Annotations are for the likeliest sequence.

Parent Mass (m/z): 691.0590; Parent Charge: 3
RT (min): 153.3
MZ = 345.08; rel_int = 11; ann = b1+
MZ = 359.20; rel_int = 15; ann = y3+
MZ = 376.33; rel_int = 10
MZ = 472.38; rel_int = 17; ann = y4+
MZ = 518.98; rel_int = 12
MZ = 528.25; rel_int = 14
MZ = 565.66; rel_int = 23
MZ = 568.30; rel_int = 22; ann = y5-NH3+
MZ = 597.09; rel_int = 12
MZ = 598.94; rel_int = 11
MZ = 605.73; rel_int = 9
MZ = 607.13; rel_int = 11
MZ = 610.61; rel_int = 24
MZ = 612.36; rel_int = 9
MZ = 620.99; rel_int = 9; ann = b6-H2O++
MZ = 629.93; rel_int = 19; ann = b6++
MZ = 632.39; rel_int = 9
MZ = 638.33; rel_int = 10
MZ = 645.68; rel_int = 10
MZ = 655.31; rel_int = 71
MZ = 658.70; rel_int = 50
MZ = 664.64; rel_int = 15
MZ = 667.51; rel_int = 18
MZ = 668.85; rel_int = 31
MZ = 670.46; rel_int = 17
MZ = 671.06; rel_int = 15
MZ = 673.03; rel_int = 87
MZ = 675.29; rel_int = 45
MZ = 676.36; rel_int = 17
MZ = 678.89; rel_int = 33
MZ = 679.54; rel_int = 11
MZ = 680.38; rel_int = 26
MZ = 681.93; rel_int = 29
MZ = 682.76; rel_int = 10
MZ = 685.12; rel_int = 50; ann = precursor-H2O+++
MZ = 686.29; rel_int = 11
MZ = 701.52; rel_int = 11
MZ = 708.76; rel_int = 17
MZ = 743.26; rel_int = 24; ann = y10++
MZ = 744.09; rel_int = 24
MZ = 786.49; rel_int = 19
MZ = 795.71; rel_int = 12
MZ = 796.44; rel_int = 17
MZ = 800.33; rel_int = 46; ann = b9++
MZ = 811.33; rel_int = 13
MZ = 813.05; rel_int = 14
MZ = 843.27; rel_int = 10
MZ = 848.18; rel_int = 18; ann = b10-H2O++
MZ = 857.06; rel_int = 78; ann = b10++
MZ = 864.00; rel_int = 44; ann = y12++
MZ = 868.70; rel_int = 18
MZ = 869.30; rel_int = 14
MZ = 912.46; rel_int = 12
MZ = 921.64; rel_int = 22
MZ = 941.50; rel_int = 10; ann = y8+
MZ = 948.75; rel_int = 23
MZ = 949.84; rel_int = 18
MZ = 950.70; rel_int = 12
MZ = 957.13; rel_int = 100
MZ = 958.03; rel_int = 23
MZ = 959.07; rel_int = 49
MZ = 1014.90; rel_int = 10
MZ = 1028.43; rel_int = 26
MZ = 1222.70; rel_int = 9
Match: [TMT6plex]-DLEK[TMT6plex]WQNNLLPSR, confident, 98%
Formula: C87[13C]8H153N23[15N]2O26; Calculated monoisotopic mass: 2070.1628 Da; Precursor error: -3.7 ppm; Matched intensity: 24%; Cleavages seen: 6 of 12; Observed mass: 2070.155 Da; Order not fixed by the main ion series: L2-E3, K4-W5, N7-L9, P11-R13

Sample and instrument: The sample originates from Rattus norvegicus. Conditions of this sample: strain: Han Wistar (RjHan:WI); time: 12 weeks on diet; diet: CDAA and CSAA animals mixed in one TMT plex. The peptides result from digestion with trypsin. Instrument used: Orbitrap Fusion Lumos. Fragmentation used: CID. Fragment m/z values are accurate only to about 0.5.